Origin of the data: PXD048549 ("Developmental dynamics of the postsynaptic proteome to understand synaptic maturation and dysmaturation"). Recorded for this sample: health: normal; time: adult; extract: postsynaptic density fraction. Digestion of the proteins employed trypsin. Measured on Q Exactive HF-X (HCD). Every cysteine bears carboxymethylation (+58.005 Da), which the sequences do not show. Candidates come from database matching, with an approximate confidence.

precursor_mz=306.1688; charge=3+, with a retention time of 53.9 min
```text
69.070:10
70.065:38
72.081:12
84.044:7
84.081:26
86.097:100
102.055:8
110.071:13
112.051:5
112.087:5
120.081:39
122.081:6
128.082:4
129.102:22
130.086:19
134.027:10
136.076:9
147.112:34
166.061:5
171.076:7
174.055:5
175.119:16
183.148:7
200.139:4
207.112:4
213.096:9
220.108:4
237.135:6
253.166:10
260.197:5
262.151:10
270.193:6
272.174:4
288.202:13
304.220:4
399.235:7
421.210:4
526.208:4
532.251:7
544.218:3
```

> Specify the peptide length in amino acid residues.
7 residues long.

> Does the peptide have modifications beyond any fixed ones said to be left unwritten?
Modifications to report: none.

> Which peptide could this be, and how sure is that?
{"IREPCLK": "99%"}

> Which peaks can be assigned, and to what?
immonium P (70.065), immonium E-H2O (84.044), immonium K-NH3 (84.081), immonium L/I (86.097), immonium E (102.055), immonium R-NH3 (112.087), y1-H2O (129.102), y1-NH3 (130.086), y1 (147.112), b2-NH3 (253.166), y2 (260.197), b2 (270.193), b3 (399.235), y3 (421.210), internal REPC (544.218)

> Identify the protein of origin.
Dynamin-1 (Dnm1, P39053, Mus musculus), residues 420 to 426; number of other genes with the same peptide: 1.

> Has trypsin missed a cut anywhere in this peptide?
The chain stayed uncut after R2, which makes 1.

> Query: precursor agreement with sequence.
We calculate m/z 306.1689, so the error is -0.2 ppm.

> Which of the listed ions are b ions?
b2 and b3.